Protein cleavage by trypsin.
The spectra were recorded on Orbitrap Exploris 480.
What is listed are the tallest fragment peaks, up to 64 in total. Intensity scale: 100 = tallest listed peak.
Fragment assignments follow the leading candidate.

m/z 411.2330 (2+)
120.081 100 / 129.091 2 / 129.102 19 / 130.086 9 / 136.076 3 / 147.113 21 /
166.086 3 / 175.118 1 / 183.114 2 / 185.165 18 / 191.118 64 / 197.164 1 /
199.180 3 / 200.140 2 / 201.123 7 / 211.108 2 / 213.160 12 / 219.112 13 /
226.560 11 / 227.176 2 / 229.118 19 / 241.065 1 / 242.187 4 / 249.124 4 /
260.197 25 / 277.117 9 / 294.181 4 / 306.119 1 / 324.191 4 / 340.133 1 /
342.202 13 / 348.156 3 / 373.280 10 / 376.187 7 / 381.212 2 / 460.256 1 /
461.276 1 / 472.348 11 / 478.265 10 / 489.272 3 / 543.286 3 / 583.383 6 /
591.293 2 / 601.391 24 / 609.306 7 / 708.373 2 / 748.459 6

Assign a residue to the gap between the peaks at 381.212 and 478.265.
The interval measures 97.053 and matches proline (P), residue mass 97.053.

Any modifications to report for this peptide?
No, none.

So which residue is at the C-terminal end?
Lysine [K].

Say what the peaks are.
147.113 -> y1 +K, 294.181 -> y2 +F, 381.212 -> y3 +S, 478.265 -> y4 +P, 609.306 -> y5 +M, 708.373 -> y6 +V, 213.160 -> b2 +LV, 129.102 -> y1-H2O, 130.086 -> y1-NH3, 460.256 -> y4-H2O, 591.293 -> y5-H2O, 185.165 -> a2, 120.081 -> F immonium

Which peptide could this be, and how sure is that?
LVMPSFK (very high)
Probable second peptide in the scan: AFEVILK/2 at m/z 410.25, with 219.112 -> b2, 260.197 -> y2, 348.156 -> b3, 373.280 -> y3, 472.348 -> y4, 601.391 -> y5, 748.459 -> y6